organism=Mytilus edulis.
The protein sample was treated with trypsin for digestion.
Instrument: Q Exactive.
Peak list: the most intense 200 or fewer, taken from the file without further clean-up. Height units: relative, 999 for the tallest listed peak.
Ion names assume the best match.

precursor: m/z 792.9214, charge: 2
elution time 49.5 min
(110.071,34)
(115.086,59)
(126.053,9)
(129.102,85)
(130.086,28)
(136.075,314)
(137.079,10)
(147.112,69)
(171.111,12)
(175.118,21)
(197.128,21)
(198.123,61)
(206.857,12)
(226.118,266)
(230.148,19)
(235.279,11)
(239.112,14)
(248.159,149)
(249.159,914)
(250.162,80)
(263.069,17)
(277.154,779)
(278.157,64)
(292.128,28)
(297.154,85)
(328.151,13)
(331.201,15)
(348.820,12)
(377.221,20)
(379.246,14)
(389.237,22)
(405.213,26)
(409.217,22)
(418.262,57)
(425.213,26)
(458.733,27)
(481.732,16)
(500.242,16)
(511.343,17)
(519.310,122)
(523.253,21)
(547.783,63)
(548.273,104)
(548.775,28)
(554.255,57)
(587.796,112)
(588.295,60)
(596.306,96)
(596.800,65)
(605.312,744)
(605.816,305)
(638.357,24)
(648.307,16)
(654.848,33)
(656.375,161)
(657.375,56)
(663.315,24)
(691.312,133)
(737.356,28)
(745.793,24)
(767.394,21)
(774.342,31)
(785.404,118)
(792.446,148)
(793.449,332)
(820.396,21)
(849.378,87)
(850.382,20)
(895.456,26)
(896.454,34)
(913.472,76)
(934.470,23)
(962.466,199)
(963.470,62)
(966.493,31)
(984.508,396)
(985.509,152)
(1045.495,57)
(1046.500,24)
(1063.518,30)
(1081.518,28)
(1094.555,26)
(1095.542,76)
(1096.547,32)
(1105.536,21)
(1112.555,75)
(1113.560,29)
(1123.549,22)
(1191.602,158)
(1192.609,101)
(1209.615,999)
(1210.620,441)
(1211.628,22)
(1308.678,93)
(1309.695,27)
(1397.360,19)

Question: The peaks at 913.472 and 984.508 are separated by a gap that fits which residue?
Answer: Observed difference: 71.036. Matching residue: alanine (A). Residue mass: 71.037.

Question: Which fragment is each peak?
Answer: 147.112: y1; 248.159: y2; 418.262: y4; 519.310: y5; 656.375: y6; 785.404: y7; 913.472: y8; 984.508: y9; 1112.555: y10; 1209.615: y11; 605.312: y11++; 1308.678: y12; 654.848: y12++; 277.154: b2; 129.102: y1-H2O; 130.086: y1-NH3; 230.148: y2-H2O; 638.357: y6-H2O; 767.394: y7-H2O; 895.456: y8-H2O; 896.454: y8-NH3; 966.493: y9-H2O; 1094.555: y10-H2O; 1095.542: y10-NH3; 547.783: y10-H2O++; 548.273: y10-NH3++; 1191.602: y11-H2O; 596.306: y11-H2O++; 596.800: y11-NH3++; 249.159: a2; 171.111: GI internal; 197.128: VP internal; 198.123: PQ-CO internal; 226.118: PQ internal; 239.112: HT internal; 297.154: PQA internal; 409.217: HTGI internal; 425.213: PQAQ internal; 554.255: PQAQE internal; 691.312: PQAQEH internal; 110.071: Imm-H; 136.075: Imm-Y; 137.079: Imm-Y iso1; 250.162: a2 iso1; 278.157: b2 iso1; 548.775: y10-NH3++ iso1; 605.816: y11++ iso1; 657.375: y6 iso1; 985.509: y9 iso1; 1096.547: y10-NH3 iso1; 1113.560: y10 iso1; 1192.609: y11-H2O iso1; 1210.620: y11 iso1; 1211.628: y11 iso2

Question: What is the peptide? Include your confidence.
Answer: YLVPQAQEHTGITK (prob. 99%)

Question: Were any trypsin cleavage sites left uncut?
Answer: No missed cleavages.

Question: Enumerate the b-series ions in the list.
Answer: b2.